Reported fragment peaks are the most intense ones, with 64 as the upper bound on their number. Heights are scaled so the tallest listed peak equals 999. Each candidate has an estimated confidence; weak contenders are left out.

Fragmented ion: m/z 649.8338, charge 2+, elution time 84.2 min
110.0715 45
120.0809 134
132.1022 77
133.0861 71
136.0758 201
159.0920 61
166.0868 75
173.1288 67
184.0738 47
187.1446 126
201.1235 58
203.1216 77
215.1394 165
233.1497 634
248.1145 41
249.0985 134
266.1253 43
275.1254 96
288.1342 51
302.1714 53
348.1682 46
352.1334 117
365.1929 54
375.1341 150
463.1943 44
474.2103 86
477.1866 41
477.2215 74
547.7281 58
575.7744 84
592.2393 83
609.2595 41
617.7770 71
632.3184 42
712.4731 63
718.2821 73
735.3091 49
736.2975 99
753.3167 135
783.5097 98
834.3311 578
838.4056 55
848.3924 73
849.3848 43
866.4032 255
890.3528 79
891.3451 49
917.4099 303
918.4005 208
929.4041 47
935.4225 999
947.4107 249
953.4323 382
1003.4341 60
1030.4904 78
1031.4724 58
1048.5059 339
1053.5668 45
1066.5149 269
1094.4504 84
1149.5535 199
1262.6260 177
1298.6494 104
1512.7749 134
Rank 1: QHVDESGLSLTL
Chance of being right: 99%
Mods: none | Precursor error: +1.3 ppm | Explained intensity: 53% | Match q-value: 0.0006 | Protein match: HAUS augmin-like complex subunit 4 (HAUS4, Q9H6D7) | Measured neutral mass: 1297.653 Da | Order not fixed by the main ion series: Q1-H2, D4-E5, S6-G7
Fragment matches:
110.0715 45 imm H
120.0809 134 unassigned
132.1022 77 y1
133.0861 71 unassigned
136.0758 201 unassigned
159.0920 61 unassigned
166.0868 75 unassigned
173.1288 67 internal LS-CO
184.0738 47 unassigned
187.1446 126 unassigned
201.1235 58 internal LS
203.1216 77 unassigned
215.1394 165 y2-H2O
233.1497 634 y2
248.1145 41 b2-H2O
249.0985 134 b2-NH3
266.1253 43 b2
275.1254 96 unassigned
288.1342 51 unassigned
302.1714 53 internal SLT
348.1682 46 b3-NH3
352.1334 117 unassigned
365.1929 54 b3
375.1341 150 unassigned
463.1943 44 b4-NH3
474.2103 86 unassigned
477.1866 41 unassigned
477.2215 74 b9++
547.7281 58 unassigned
575.7744 84 b11-NH3++
592.2393 83 b5-NH3
609.2595 41 b5
617.7770 71 unassigned
632.3184 42 unassigned
712.4731 63 unassigned
718.2821 73 unassigned
735.3091 49 b7-H2O
736.2975 99 b7-NH3
753.3167 135 b7
783.5097 98 unassigned
834.3311 578 unassigned
838.4056 55 a8
848.3924 73 b8-H2O
849.3848 43 unassigned
866.4032 255 b8
890.3528 79 unassigned
891.3451 49 unassigned
917.4099 303 unassigned
918.4005 208 unassigned
929.4041 47 unassigned
935.4225 999 b9-H2O
947.4107 249 unassigned
953.4323 382 b9
1003.4341 60 unassigned
1030.4904 78 unassigned
1031.4724 58 unassigned
1048.5059 339 b10-H2O
1053.5668 45 unassigned
1066.5149 269 b10
1094.4504 84 unassigned
1149.5535 199 b11-H2O
1262.6260 177 unassigned
1298.6494 104 unassigned
1512.7749 134 unassigned

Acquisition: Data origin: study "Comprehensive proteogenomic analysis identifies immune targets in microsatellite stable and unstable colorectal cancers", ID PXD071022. The sample was obtained from Homo sapiens. The sample: material: primary tumor tissue (colon); clinical group: colorectal adenocarcinoma; extract: HLA class I peptides (W6/32 immunoprecipitation). Sample preparation did not include digestion with a protease. Note that the instrument was Orbitrap Ascend.